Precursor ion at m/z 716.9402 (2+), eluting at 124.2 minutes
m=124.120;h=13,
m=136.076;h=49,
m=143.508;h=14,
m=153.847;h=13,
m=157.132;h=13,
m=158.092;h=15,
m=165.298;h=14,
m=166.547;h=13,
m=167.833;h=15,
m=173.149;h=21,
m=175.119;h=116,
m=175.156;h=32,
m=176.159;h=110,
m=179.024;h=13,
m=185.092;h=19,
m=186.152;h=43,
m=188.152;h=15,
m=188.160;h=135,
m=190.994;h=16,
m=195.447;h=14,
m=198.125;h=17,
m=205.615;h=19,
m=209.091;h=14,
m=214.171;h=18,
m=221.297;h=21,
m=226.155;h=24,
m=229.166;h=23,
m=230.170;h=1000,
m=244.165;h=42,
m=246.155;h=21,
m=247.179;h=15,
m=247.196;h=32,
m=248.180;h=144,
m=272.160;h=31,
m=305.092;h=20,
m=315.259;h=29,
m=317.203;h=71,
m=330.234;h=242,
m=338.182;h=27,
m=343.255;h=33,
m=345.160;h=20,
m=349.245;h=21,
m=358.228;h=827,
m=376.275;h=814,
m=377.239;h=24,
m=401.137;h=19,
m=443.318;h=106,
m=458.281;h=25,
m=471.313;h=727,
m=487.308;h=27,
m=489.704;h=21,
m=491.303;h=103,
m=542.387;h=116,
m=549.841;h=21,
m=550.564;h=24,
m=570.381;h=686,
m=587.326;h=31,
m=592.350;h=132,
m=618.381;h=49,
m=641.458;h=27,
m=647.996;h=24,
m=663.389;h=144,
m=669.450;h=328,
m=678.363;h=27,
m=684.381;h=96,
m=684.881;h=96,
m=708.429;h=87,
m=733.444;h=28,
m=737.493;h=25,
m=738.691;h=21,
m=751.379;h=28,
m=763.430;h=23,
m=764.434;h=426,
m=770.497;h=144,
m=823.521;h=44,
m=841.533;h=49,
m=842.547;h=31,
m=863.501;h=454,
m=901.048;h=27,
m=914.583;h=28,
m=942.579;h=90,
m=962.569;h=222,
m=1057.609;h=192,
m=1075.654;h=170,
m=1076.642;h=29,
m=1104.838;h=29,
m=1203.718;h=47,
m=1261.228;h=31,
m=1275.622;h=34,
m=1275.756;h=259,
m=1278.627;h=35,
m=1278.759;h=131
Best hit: (tmt)-QLVVTATDK(tmt), high
Precursor mass error: -3.1 ppm
Share of listed intensity explained: 74%
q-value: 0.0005
Protein: Rho GTPase-activating protein 5 (ARHGAP5, Q13017)
Identified fragments: intact tag = 230.170, internal VTA = 272.160, a1 = 330.234, b1 = 358.228, y1 = 376.275, a2 = 443.318, b2 = 471.313, y2 = 491.303, a3 = 542.387, b3 = 570.381, y3 = 592.350, a4 = 641.458, y4 = 663.389, b4 = 669.450, p-NH3++ = 708.429, y5 = 764.434, b5 = 770.497, b6-H2O = 823.521, b6 = 841.533, y6 = 863.501, a7 = 914.583, b7 = 942.579, y7 = 962.569, b8 = 1057.609, y8 = 1075.654

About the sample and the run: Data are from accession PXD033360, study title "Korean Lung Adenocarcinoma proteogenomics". This one is from Homo sapiens. Experimental condition: material: lung tissue; clinical group: never-smoker lung adenocarcinoma without EGFR or ALK alteration; extract: tryptic peptides, high-pH reversed-phase fraction, global proteome; fraction: 7. Cleaved with trypsin. Instrument: Q Exactive; fragmentation: HCD.